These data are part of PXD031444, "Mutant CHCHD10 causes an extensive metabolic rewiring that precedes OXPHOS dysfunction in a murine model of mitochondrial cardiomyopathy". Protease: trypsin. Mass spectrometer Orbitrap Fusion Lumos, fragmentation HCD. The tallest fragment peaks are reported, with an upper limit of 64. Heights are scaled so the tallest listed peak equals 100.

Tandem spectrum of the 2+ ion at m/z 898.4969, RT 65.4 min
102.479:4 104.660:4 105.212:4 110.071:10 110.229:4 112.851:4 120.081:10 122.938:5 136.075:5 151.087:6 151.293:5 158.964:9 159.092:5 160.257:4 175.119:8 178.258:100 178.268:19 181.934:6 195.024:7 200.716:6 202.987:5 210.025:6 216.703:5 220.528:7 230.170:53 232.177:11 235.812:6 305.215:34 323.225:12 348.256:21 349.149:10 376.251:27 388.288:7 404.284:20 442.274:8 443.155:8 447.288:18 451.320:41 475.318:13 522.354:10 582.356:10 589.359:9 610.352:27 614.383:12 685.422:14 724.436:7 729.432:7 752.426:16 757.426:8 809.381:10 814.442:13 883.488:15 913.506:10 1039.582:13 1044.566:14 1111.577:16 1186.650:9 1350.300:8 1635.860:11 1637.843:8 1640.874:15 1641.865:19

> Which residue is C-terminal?
Lysine [K].

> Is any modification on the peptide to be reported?
Yes. Present: a TMTpro tag on the N-terminus and a TMTpro tag on K11.

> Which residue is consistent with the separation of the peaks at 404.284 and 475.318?
A residue mass of 71.037, that of alanine (A), matches the observed gap of 71.034.

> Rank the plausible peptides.
[TMTpro]-VAGGYPFDAYK[TMTpro]
Assignment confidence: 99%

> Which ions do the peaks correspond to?
451.320  y1
614.383  y2
685.422  y3
1044.566  y6
404.284  b1
475.318  b2
589.359  b4
752.426  b5
1111.577  b8
724.436  a5
349.149  int(AGGY)
120.081  imm. F
136.075  imm. Y
305.215  whole tag

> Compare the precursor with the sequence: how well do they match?
Theory gives m/z 898.4974; the error is then -0.5 ppm.

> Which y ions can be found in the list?
y1, y2, y3 and y6.